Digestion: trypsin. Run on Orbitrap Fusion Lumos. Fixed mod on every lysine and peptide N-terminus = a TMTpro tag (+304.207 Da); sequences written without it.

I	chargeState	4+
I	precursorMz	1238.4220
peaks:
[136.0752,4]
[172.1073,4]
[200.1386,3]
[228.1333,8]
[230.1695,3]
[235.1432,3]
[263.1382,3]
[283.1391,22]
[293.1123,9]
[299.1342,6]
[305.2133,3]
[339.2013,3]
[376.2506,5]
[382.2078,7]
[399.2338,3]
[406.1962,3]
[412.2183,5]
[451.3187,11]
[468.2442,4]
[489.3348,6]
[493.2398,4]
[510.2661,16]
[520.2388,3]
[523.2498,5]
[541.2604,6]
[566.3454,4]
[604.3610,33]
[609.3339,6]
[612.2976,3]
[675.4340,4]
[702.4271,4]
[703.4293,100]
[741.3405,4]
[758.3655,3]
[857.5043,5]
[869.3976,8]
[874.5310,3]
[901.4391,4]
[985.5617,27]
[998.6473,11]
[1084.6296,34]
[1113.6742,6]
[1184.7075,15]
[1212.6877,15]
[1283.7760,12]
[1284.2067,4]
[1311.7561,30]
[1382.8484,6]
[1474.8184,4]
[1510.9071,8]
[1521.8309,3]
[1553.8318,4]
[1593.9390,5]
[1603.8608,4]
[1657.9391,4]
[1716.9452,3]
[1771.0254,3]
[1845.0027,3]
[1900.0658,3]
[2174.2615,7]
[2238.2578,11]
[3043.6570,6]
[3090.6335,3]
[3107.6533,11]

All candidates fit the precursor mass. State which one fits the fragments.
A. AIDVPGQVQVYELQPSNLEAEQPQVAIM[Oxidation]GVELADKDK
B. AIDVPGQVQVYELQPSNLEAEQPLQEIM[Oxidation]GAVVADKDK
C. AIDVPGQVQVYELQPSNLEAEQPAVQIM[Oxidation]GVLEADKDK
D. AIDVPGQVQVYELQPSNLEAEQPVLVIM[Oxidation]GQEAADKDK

It's B: AIDVPGQVQVYELQPSNLEAEQPLQEIM[Oxidation]GAVVADKDK.

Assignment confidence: secure
Interpreted peaks: [(703.4293, "b4"), (1084.6296, "b8"), (604.3610, "b3"), (1311.7561, "b10"), (985.5617, "b7"), (283.1391, "internal-PGQ"), (510.2661, "internal-PGQVQ"), (1184.7075, "y5"), (1212.6877, "b9"), (1283.7760, "y6"), (2238.2578, "y15"), (451.3187, "y1"), (998.6473, "y3"), (293.1123, "internal-YE"), (1510.9071, "y9"), (228.1333, "internal-QV"), (2174.2615, "y15-64"), (382.2078, "internal-VPGQ"), (541.2604, "internal-PSNLE"), (1382.8484, "y7"), (1113.6742, "y4"), (609.3339, "internal-PGQVQV"), (489.3348, "b2"), (299.1342, "internal-PSN"), (376.2506, "b1"), (1593.9390, "y10-64"), (857.5043, "b6"), (412.2183, "internal-PSNL"), (1553.8318, "y23^2"), (1657.9391, "y10"), (468.2442, "internal-ELQP"), (136.0752, "imm. Y"), (675.4340, "a4"), (1474.8184, "b11"), (566.3454, "y2"), (1603.8608, "b12"), (1845.0027, "b14"), (612.2976, "internal-PSNLEA"), (339.2013, "internal-LQP"), (200.1386, "internal-QV-28"), (1771.0254, "y11"), (1900.0658, "y12"), (1716.9452, "b13"), (520.2388, "internal-QVYE"), (406.1962, "internal-YEL"), (1521.8309, "y23-64^2"), (235.1432, "internal-VY-28"), (263.1382, "internal-VY"), (305.2133, "intact tag")]